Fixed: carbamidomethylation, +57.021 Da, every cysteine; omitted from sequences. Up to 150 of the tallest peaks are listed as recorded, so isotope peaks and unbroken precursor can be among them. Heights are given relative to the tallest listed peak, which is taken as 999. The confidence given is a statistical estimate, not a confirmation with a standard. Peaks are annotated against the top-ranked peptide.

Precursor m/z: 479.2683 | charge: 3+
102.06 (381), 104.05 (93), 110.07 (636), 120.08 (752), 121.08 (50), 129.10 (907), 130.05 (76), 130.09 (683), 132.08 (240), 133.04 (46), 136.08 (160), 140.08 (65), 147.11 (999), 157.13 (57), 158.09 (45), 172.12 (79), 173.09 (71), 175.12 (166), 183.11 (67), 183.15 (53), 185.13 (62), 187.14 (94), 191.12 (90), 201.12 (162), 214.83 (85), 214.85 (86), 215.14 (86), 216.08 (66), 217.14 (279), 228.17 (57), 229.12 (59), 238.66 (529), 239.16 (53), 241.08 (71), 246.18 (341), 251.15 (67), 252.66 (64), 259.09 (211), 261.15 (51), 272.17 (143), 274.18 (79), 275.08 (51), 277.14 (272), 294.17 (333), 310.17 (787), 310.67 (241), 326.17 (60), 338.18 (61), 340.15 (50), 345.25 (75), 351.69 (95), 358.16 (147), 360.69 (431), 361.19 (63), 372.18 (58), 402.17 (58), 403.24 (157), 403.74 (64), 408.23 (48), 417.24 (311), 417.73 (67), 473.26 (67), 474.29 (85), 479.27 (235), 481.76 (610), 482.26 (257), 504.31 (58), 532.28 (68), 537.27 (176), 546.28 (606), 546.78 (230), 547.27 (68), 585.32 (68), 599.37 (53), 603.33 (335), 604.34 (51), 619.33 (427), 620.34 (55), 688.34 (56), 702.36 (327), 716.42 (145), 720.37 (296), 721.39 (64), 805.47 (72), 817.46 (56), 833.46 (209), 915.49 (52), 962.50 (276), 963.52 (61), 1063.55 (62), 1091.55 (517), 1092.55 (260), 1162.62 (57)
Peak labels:
y1	147.11
y1-H2O	129.10
b5 2+	310.17
y1-NH3	130.09
immonium H	110.07
b8 2+	481.76
b9 2+	546.28
b9	1091.55
b6 2+	360.69
b5	619.33
immonium E	102.06
y2	246.18
y5	603.33
b2	294.17
b6-H2O	702.36
b7 2+	417.24
b6	720.37
b8	962.50
b2-NH3	277.14
b9 iso1	1092.55
b8 2+ iso1	482.26
b5 2+ iso1	310.67
p 3+	479.27
b9 2+ iso1	546.78
internal-EE	259.09
b7	833.46
b9-H2O 2+	537.27
internal-ID-CO	201.12
internal-EEV	358.16
y6	716.42
b6-H2O 2+	351.69
internal-TL-CO	187.14
internal-TL	215.14
y4	474.29
y3	345.25
a7	805.47
internal-EE-H2O	241.08
b9 2+ iso2	547.27
y5-H2O	585.32
b7 2+ iso1	417.73
p-H2O 3+	473.26
b4 2+	252.66
b6 2+ iso1	361.19
a9	1063.55
internal-PID	326.17
internal-ID	229.12
internal-LEE	372.18
b4	504.31
y2-H2O	228.17
y7	817.46
b5 iso1	620.34
y5 iso1	604.34
internal-EEV-H2O	340.15
b7-H2O 2+	408.23
Suggested sequence: HRPIDTLEEVVK
Confidence in the match: 0.99
PTMs: none; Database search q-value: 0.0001; Species: Dreissena polymorpha; Precursor neutral mass: 1434.783 Da; Stretches of unproven order: H1-R2, P3-I4

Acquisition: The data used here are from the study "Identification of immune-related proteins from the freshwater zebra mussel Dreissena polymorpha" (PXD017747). Sample source (organism): Dreissena polymorpha. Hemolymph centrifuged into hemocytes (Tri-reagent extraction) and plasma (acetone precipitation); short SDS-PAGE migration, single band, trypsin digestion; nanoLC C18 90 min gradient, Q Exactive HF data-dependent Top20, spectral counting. Protease for the digest: trypsin. Run on Q Exactive HF.